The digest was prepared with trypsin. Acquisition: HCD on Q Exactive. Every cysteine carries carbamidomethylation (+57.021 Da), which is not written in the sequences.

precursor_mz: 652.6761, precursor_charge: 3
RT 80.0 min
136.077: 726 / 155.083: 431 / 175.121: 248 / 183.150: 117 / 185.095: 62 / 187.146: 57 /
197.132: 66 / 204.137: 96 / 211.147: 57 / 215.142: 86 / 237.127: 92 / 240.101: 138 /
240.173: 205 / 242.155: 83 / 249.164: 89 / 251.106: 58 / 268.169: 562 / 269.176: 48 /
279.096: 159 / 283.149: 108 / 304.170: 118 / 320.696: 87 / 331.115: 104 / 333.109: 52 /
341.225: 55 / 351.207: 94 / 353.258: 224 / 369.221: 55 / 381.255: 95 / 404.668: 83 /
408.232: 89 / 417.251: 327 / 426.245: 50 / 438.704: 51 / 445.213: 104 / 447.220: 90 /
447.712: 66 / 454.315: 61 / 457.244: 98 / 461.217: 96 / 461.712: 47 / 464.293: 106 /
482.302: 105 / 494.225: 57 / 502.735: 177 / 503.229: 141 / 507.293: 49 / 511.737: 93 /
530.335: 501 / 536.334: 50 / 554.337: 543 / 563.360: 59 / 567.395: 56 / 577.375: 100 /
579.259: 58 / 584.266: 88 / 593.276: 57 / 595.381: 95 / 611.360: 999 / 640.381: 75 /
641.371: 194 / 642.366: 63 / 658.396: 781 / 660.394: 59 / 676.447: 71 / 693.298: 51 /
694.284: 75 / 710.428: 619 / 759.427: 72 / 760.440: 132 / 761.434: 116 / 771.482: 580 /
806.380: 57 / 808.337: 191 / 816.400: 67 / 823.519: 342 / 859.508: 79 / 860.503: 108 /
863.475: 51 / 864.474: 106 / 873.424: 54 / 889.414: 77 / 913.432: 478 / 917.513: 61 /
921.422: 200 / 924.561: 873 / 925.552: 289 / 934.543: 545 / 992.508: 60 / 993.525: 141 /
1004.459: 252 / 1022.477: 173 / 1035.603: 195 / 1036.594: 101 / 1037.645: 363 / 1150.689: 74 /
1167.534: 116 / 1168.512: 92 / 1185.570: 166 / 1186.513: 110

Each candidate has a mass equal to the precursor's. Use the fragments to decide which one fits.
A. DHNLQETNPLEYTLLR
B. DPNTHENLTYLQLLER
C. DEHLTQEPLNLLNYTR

The answer is DPNTHENLTYLQLLER, option B. b and y ions matched in the spectrum: 1 for A, 12 for B and 1 for C.

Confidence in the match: high, 99%
Identified fragments: 658.40 -> y5; 136.08 -> imm(Y); 771.48 -> y6; 934.54 -> y7; 530.34 -> y4; 417.25 -> y3; 1004.46 -> b9-H2O; 175.12 -> y1; 921.42 -> b8; 1035.60 -> y8; 641.37 -> y5-NH3; 808.34 -> b7; 502.74 -> b9-H2O^2+; 1022.48 -> b9; 503.23 -> b9-NH3^2+; 304.17 -> y2; 1167.53 -> b10-H2O; 461.22 -> b8^2+; 511.74 -> b9^2+; 1168.51 -> b10-NH3; 584.27 -> b10-H2O^2+; 320.70 -> y5-H2O^2+; 404.67 -> b7^2+; 694.28 -> b6; 640.38 -> y5-H2O; 185.10 -> a2; 917.51 -> y7-NH3; 579.26 -> int. PNTHE; 593.28 -> b10^2+; 863.48 -> y14-H2O^2+